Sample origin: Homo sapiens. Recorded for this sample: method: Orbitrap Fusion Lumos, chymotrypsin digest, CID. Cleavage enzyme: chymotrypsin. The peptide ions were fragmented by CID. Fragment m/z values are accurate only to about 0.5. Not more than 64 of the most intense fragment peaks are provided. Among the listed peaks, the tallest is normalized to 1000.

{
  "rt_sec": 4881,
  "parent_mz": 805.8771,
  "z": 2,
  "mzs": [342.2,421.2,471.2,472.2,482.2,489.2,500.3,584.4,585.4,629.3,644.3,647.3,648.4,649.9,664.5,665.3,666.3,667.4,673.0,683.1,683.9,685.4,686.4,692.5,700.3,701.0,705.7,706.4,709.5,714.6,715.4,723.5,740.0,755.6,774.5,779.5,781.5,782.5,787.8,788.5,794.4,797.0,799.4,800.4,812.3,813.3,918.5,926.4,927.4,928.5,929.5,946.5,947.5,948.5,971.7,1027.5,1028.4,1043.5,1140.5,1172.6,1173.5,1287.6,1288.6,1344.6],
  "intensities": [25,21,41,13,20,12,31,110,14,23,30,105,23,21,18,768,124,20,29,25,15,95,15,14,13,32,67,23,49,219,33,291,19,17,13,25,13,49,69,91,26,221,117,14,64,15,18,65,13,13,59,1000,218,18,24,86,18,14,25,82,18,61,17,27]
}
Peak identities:
665.3 y6
812.3 y7
926.4 y8
1027.5 y9
1140.5 y10
471.2 b5
584.4 b6
685.4 b7
799.4 b8
946.5 b9
1172.6 b11
1287.6 b12
644.3 b12^2
1344.6 b13
723.5 b14^2
421.2 y4-18
647.3 y6-18
794.4 y7-18
782.5 b8-17
928.5 b9-18
929.5 b9-17
714.6 b14-18^2
797.0 p-18^2
472.2 b5 13C
585.4 b6 13C
648.4 y6-18 13C
666.3 y6 13C
686.4 b7 13C
800.4 b8 13C
813.3 y7 13C
927.4 y8 13C
947.5 b9 13C
1028.4 y9 13C
1173.5 b11 13C
1288.6 b12 13C
Candidates, best first:
1. AGRAN(+0.98)LTNFPEN(+0.98)GTF [highly likely, 95%]
Molecular formula: C70H103N19O25
Share of listed intensity explained: 84%
Protein's organism: Homo sapiens
Residues whose order the peaks leave open: A1-N5, P10-E11